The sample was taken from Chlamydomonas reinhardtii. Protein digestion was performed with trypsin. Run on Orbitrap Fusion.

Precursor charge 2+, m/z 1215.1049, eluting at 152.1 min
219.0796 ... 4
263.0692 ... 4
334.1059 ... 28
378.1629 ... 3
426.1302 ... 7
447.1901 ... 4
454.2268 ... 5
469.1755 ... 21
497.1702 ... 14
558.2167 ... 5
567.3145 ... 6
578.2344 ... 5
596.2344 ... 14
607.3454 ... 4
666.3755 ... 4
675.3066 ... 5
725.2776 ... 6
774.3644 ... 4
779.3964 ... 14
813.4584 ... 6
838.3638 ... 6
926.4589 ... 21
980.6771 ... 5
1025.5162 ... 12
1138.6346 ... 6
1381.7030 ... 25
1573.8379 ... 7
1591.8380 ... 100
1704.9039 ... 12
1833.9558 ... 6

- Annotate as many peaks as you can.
  607.3454 y5, 779.3964 y7, 926.4589 y8, 1025.5162 y9, 1381.7030 y13, 1591.8380 y15, 1704.9039 y16, 1833.9558 y17, 219.0796 b2, 334.1059 b3, 497.1702 b4, 596.2344 b5, 725.2776 b6, 838.3638 b7, 1573.8379 y15-H2O, 578.2344 b5-H2O, 774.3644 b7-CH4SO, 469.1755 a4, 263.0692 internal M[Oxidation]D, 378.1629 internal DYV, 426.1302 internal M[Oxidation]DY, 454.2268 internal PIGGE, 567.3145 internal PIGGEI

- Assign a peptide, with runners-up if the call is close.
  AM[Oxidation]DYVELPIGGEIVFGDEFLAK
Chance of being right: 99%
Alternatives: n/a

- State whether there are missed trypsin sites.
  None were missed.

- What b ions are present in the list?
  b2, b3, b4, b5, b6 and b7.